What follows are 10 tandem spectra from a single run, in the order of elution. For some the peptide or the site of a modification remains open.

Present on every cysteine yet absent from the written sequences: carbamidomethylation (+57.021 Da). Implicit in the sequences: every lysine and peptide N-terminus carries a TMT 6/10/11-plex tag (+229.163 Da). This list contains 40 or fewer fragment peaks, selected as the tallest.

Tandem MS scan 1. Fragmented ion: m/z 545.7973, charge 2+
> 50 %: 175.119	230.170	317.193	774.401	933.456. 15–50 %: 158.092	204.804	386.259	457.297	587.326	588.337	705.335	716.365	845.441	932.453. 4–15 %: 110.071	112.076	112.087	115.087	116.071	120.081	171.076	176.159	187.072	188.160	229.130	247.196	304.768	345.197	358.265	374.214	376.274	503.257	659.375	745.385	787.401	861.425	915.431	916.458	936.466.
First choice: DELEAQR picked at isotope +1 (90%)
Bonds covered: 5 of 6
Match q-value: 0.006
Precursor neutral mass: 1089.580 Da (M+1 peak)
Peak assignments: [(112.09, "immonium R-NH3"), (158.09, "y1-NH3"), (175.12, "y1"), (230.17, "tag ion"), (345.20, "b1"), (374.21, "y3"), (503.26, "y4"), (587.33, "b3"), (716.37, "b4"), (745.39, "y6"), (787.40, "b5")]

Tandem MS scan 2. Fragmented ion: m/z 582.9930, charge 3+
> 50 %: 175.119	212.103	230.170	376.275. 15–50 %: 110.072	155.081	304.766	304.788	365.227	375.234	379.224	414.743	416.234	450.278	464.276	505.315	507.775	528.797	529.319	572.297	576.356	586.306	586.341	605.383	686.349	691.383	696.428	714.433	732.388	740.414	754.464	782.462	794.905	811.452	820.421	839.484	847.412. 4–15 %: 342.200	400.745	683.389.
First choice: LREEGPADWSK picked at isotope +1 (40%)
Precursor neutral mass: 1745.957 Da (M+1 peak)
Peak assignments: [(230.17, "tag ion"), (376.28, "y1"), (379.22, "b4++"), (740.41, "b4-NH3")]

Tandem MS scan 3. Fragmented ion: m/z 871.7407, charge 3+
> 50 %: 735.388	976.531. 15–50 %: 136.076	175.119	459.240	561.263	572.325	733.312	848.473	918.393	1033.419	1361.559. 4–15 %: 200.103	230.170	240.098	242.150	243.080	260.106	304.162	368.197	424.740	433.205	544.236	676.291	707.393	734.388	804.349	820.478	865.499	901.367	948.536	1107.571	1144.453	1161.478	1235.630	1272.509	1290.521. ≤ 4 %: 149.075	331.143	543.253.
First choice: NDLYLQM[+15.9949]QAEQDNAGDQEER picked at isotope +1 (90%)
Bonds covered: 17 of 19
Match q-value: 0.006
Precursor neutral mass: 2612.200 Da (M+1 peak)
Peak assignments: [(136.08, "immonium Y"), (175.12, "y1"), (200.10, "int. QA"), (230.17, "tag ion"), (242.15, "int. LQ"), (304.16, "y2"), (433.21, "y3"), (459.24, "b2"), (543.25, "y4-H2O"), (544.24, "y4-NH3"), (561.26, "y4"), (572.33, "b3"), (676.29, "y5"), (707.39, "a4"), (733.31, "y6"), (735.39, "b4"), (804.35, "y7"), (820.48, "a5"), (848.47, "b5"), (901.37, "y8-NH3"), (918.39, "y8"), (948.54, "a6"), (976.53, "b6"), (1033.42, "y9"), (1144.45, "y10-NH3"), (1161.48, "y10"), (1272.51, "y11-H2O"), (1290.52, "y11"), (1361.56, "y12")]

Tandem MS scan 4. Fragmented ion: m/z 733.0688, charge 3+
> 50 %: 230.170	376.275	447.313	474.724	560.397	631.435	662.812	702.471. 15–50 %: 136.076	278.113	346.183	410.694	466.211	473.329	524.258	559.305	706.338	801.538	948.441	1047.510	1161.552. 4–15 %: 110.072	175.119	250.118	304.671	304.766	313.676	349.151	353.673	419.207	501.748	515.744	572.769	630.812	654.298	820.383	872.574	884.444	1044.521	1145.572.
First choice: SQNM[+15.9949]NQVNYAVAALAK picked at isotope +1 (99%)
Bonds covered: 13 of 15
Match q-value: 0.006
Precursor neutral mass: 2196.185 Da (M+1 peak)
Peak assignments: [(136.08, "immonium Y"), (230.17, "tag ion"), (250.12, "int. NY-CO"), (278.11, "int. NY"), (349.15, "int. NYA"), (376.28, "y1"), (447.31, "y2"), (559.31, "b3"), (560.40, "y3"), (631.44, "y4"), (702.47, "y5"), (706.34, "b4"), (801.54, "y6"), (820.38, "b5"), (872.57, "y7"), (884.44, "b6-CH4SO"), (948.44, "b6"), (1047.51, "b7"), (1161.55, "b8")]

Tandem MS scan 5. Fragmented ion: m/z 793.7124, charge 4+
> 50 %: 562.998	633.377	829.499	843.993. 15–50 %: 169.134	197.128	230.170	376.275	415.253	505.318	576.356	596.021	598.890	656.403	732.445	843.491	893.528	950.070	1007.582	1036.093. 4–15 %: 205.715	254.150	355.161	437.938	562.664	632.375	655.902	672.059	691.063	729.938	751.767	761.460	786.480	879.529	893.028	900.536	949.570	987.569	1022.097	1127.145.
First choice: KKHDDFLDVLN[+0.9840]GLSAPVGAEK picked at isotope +1 (90%)
Bonds covered: 17 of 20
Precursor neutral mass: 3170.820 Da (M+1 peak)
Peak assignments: [(169.13, "int. PV-CO"), (197.13, "int. PV"), (230.17, "tag ion"), (254.15, "int. PVG"), (376.28, "y1"), (415.25, "y6++"), (437.94, "b5+++"), (505.32, "y2"), (563.00, "b8+++"), (576.36, "y3"), (596.02, "b9+++"), (598.89, "b4++"), (633.38, "y4"), (656.40, "b5++"), (672.06, "b11+++"), (691.06, "b12+++"), (729.94, "b6++"), (732.45, "y5"), (786.48, "b7++"), (829.50, "y6"), (843.99, "b8++"), (893.53, "b9++"), (900.54, "y7"), (950.07, "b10++"), (987.57, "y8"), (1007.58, "b11++"), (1036.09, "b12++"), (1127.15, "b14-H2O++")]

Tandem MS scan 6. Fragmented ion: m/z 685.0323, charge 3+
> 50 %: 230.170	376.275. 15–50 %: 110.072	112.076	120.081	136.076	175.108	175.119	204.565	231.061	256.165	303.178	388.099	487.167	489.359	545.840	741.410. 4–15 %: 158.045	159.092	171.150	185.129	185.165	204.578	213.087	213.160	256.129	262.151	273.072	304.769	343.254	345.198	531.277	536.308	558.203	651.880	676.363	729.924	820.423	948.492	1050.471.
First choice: DWPITGGNANIPPVESR picked at isotope +1 (65%)
Precursor neutral mass: 2052.075 Da (M+1 peak)
Peak assignments: [(159.09, "immonium W"), (175.12, "y1"), (230.17, "tag ion"), (262.15, "y2"), (345.20, "b1"), (531.28, "b2"), (741.41, "b4")]

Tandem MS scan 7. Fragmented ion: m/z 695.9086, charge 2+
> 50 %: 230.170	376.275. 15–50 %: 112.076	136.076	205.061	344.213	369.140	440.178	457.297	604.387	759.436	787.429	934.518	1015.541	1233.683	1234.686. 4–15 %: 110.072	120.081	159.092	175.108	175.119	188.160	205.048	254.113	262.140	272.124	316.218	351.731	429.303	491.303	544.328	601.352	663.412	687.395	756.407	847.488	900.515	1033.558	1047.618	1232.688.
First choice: NISGWLDK (99%)
Bonds covered: 7 of 7
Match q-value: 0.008
Precursor neutral mass: 1389.803 Da
Peak assignments: [(159.09, "immonium W"), (230.17, "tag ion"), (316.22, "a1"), (344.21, "b1"), (376.28, "y1"), (429.30, "a2"), (457.30, "b2"), (491.30, "y2"), (544.33, "b3"), (601.35, "b4"), (604.39, "y3"), (687.40, "parent-NH3++"), (759.44, "a5"), (787.43, "b5"), (847.49, "y5"), (900.52, "b6"), (934.52, "y6"), (1015.54, "b7")]

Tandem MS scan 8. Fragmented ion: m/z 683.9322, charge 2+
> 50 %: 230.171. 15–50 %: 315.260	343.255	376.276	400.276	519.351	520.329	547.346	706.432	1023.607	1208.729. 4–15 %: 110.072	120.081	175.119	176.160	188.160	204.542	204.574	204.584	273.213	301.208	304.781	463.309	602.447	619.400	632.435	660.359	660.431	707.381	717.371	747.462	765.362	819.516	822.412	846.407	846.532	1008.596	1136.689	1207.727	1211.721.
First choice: LGFISVGSK picked at isotope +1 (99%)
Bonds covered: 8 of 8
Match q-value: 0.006
Precursor neutral mass: 1365.850 Da (M+1 peak)
Peak assignments: [(120.08, "immonium F"), (230.17, "tag ion"), (315.26, "a1"), (343.26, "b1"), (376.28, "y1"), (400.28, "b2"), (463.31, "y2"), (519.35, "a3"), (520.33, "y3"), (547.35, "b3"), (619.40, "y4"), (632.44, "a4"), (660.43, "b4"), (706.43, "y5"), (747.46, "b5"), (819.52, "y6"), (846.53, "b6"), (1023.61, "y8")]

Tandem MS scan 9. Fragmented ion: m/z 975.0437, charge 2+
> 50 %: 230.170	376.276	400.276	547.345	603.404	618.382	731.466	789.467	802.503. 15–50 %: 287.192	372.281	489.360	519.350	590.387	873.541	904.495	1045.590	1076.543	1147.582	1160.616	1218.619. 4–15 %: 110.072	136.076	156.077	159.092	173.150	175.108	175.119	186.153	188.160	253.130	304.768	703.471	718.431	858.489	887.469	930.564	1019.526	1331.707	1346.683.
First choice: GIFALAAGDN[+0.9840]ADNLK (99%)
Bonds covered: 14 of 14
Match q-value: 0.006
Precursor neutral mass: 1948.073 Da
Peak assignments: [(230.17, "tag ion"), (287.19, "b1"), (372.28, "a2"), (376.28, "y1"), (400.28, "b2"), (489.36, "y2"), (519.35, "a3"), (547.35, "b3"), (590.39, "a4"), (603.40, "y3"), (618.38, "b4"), (703.47, "a5"), (718.43, "y4"), (731.47, "b5"), (789.47, "y5"), (802.50, "b6"), (873.54, "b7"), (887.47, "y6-NH3"), (904.50, "y6"), (930.56, "b8"), (1019.53, "y7"), (1045.59, "b9"), (1076.54, "y8"), (1147.58, "y9"), (1160.62, "b10"), (1218.62, "y10"), (1331.71, "y11"), (1346.68, "b12")]

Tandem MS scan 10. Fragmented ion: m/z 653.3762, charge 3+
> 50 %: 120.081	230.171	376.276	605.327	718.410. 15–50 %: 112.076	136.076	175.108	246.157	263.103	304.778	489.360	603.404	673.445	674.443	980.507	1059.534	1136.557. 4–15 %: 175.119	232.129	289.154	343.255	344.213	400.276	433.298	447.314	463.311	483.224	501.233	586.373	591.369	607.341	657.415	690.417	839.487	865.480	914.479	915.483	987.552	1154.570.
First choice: VISYFAQVAASSAGK picked at isotope +1 (30%)
Precursor neutral mass: 1957.107 Da (M+1 peak)
Peak assignments: [(120.08, "immonium F"), (136.08, "immonium Y"), (230.17, "tag ion"), (376.28, "y1"), (433.30, "y2"), (591.37, "y4"), (839.49, "b5")]

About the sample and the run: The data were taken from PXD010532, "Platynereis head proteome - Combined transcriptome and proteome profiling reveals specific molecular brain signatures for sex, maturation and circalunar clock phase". The sample material stems from Platynereis dumerilii. Pools of 6 heads; protein recovered from RNA-column flow-through, acetone precipitation, FASP trypsin digestion, TMT sixplex labelling, multiplexed; nano-RSLC C18 4 h gradient on Q Exactive Orbitrap, data-dependent acquisition. Conditions of this sample: material: head; time: immature; mixed in run: new moon and free-running full moon, immature heads. The digesting enzyme was trypsin. Instrument and fragmentation method: Q Exactive, HCD.